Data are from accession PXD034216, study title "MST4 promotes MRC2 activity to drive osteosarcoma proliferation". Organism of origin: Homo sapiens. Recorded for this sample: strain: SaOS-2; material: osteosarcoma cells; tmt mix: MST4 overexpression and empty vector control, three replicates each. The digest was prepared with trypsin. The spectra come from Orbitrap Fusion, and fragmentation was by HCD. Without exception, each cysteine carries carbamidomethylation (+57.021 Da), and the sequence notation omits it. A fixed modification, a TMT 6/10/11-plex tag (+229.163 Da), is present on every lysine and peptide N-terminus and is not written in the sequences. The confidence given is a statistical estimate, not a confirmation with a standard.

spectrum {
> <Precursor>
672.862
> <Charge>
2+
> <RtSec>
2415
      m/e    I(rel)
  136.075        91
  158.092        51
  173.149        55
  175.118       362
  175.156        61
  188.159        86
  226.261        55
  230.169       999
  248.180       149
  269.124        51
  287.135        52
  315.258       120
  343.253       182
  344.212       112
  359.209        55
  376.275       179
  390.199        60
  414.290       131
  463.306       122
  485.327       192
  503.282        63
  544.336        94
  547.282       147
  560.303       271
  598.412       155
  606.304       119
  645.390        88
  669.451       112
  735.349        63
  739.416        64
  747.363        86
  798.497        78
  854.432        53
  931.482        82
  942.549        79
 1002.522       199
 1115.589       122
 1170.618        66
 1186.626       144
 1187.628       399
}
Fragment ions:
| m/z | ion |
|---|---|
| 230.17 | whole tag |
| 344.21 | b1 |
| 376.28 | y1 |
| 463.31 | y2 |
| 606.30 | b3 |
| 735.35 | b4 |
| 739.42 | y4 |
Sequences that fit: {"NFDEFSK": "90%"}
Modified residues: only the fixed ones; Formula: C56[13C]8H95N11[15N]2O18; Matched intensity: 29%; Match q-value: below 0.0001; Measured neutral mass: 1343.709 Da